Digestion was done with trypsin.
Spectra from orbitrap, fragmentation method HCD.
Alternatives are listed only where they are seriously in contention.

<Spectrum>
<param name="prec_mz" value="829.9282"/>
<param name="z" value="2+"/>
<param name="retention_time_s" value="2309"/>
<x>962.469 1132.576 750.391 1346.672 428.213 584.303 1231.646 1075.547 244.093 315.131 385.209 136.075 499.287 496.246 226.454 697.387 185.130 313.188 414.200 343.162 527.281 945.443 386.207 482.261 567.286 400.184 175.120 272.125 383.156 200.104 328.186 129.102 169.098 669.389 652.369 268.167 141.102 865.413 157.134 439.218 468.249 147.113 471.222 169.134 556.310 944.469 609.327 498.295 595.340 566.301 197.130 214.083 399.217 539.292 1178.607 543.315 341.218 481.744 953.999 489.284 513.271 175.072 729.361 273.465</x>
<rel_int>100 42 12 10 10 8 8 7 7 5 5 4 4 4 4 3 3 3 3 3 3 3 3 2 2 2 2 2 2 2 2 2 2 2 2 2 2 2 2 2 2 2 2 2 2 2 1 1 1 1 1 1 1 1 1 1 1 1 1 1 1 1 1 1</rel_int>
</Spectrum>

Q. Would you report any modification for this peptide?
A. Nope.

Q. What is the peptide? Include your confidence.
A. LAQDVGIPDNFSQVR
Match probability: 99%

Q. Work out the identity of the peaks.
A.
mz,ion
175.120,y(1)
489.284,y(4)
750.391,y(6)
865.413,y(7)
962.469,y(8)
481.744,y(8)^2
1075.547,y(9)
1132.576,y(10)
1231.646,y(11)
1346.672,y(12)
185.130,b(2)
313.188,b(3)
428.213,b(4)
527.281,b(5)
584.303,b(6)
697.387,b(7)
944.469,y(8)-H2O
945.443,y(8)-NH3
729.361,y(13)-NH3^2
566.301,b(6)-H2O
567.286,b(6)-NH3
157.134,a(2)
499.287,a(5)
556.310,a(6)
200.104,AQ internal
244.093,QD internal
268.167,GIP internal
272.125,DVG internal
315.131,AQD internal
343.162,QDV internal
385.209,DVGI internal
400.184,QDVG internal
414.200,AQDV internal

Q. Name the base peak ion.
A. Identity of m/z 962.469: y(8) - the last 8 residues (PDNFSQVR), charge 1+.

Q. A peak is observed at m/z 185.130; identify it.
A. What appears at m/z 185.130 is b(2), namely the first 2 residues (LA), charge 1+.